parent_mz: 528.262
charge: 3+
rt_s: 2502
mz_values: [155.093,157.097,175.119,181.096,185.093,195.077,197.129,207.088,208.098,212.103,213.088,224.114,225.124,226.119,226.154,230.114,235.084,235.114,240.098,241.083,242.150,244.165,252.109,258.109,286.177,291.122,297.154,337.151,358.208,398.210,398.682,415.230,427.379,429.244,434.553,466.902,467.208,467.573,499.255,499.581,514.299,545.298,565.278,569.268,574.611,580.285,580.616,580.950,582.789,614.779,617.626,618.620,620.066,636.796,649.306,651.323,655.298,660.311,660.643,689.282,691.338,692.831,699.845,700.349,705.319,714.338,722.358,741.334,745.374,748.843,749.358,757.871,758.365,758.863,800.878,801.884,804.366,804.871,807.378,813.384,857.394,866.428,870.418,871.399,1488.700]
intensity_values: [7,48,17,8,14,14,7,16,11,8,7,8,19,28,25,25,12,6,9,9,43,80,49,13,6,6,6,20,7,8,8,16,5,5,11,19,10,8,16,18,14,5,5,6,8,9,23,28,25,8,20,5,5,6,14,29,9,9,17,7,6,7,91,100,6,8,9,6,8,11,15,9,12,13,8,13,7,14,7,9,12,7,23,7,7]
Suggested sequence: SPPHSNFRDQLER (very likely, 90%)
Elemental formula: C67H103N23O22; Calculated monoisotopic mass: 1581.7648 Da; Matched intensity: 27%; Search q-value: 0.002; Neutral mass: 1581.764 Da
Annotation: 700.349 y11^2+i, 699.845 y11^2, 157.097 a2, 651.323 y10^2, 582.789 y9^2, 466.902 y11^3, 175.119 y1, 185.093 b2, 691.338 y11-NH3^2, 545.298 y4

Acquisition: Biological source: Mus musculus. Protease: trypsin. Data were collected with HCD fragmentation on Orbitrap Exploris 480.